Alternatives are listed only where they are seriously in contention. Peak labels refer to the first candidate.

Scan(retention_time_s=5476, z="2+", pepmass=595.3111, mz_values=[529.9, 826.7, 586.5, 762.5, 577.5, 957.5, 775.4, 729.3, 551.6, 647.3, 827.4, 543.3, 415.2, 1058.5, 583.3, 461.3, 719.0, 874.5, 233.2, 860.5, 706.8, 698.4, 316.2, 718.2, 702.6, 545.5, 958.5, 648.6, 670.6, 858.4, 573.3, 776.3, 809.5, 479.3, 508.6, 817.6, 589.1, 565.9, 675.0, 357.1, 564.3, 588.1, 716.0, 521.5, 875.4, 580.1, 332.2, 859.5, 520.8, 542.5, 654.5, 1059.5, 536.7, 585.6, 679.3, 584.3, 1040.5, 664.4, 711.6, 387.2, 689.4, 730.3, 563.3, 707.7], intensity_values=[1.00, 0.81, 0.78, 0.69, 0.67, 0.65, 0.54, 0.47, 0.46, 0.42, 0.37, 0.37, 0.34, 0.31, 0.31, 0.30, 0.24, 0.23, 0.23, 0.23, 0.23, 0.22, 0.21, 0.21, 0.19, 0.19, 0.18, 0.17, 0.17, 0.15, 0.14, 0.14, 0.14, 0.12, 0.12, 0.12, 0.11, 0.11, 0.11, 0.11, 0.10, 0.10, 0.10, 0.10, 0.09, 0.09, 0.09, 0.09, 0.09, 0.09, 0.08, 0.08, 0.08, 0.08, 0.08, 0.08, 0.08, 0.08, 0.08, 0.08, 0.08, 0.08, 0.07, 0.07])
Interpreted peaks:
233.2,y2
316.2,b3
332.2,y3
387.2,a4
415.2,b4
461.3,y4
543.3,b5
583.3,b6-NH3
584.3,b6-NH3 iso1
586.5,p-H2O++
647.3,y6
729.3,b7
730.3,b7 iso1
775.4,y7
776.3,y7 iso1
858.4,b8
859.5,b8 iso1
874.5,y8
875.4,y8 iso1
957.5,b9
958.5,b9 iso1
1040.5,b10-H2O
1058.5,b10
1059.5,b10 iso1
Interpretation: AMIVQGEEVTL
Estimated confidence: confident, 99%
Modifications: none; Formula: C51H88N12O18S; Calculated mass: 1188.6060 Da; Intensity explained: 43%; Bond coverage: 7 of 10; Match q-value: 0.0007; Protein's organism: Homo sapiens; Neutral mass: 1188.608 Da; Residues whose order the peaks leave open: A1-I3, G6-E7

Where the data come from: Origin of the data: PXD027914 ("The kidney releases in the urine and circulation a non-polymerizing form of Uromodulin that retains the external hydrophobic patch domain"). Sample origin: Homo sapiens. The sample: method: Orbitrap Fusion Lumos, chymotrypsin digest, CID. Protease for the digest: chymotrypsin. Fragmentation was carried out by CID. Fragment masses are of low resolution, good to about 0.5 m/z.